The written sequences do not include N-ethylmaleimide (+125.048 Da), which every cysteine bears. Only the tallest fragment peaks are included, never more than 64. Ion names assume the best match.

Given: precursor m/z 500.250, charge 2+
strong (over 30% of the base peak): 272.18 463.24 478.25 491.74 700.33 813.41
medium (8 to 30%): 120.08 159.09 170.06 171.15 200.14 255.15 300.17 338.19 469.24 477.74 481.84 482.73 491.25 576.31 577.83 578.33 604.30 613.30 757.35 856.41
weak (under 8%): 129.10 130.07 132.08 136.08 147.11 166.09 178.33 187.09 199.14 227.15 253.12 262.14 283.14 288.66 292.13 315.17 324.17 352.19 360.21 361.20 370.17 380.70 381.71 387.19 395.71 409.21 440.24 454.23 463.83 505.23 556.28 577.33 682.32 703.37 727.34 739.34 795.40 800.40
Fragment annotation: y1 +K (147.11), y2 +D (262.14), y3 +F (409.21), y4 +F (556.28), y5 +G (613.30), y6 +S (700.33), y7 +L (813.41), b2 +WL (300.17), y1-H2O (129.10), y6-H2O (682.32), y7-H2O (795.40), a2 (272.18), prec-NH3^2 (491.74), internal SGF (292.13), immonium F (120.08), immonium W (159.09)
Shortlist:
1) WLSGFFDK: 0.99
Modified residues: none; Explained intensity: 42%; Bond coverage: 7 of 7; Neutral mass: 998.485 Da

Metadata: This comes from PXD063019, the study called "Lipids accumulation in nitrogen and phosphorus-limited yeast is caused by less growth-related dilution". The study's record names Yarrowia lipolytica and Rhodotorula toruloides. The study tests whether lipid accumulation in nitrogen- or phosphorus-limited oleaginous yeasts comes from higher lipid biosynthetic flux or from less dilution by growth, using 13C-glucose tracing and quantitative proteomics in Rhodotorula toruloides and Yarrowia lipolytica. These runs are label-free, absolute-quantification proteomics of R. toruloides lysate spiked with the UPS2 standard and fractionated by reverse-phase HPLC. Conditions of this sample: strain: IFO0880; material: cells; method: label-free data-dependent acquisition, Orbitrap Fusion Lumos. Digestion of the proteins employed trypsin. Peptides were fragmented with HCD.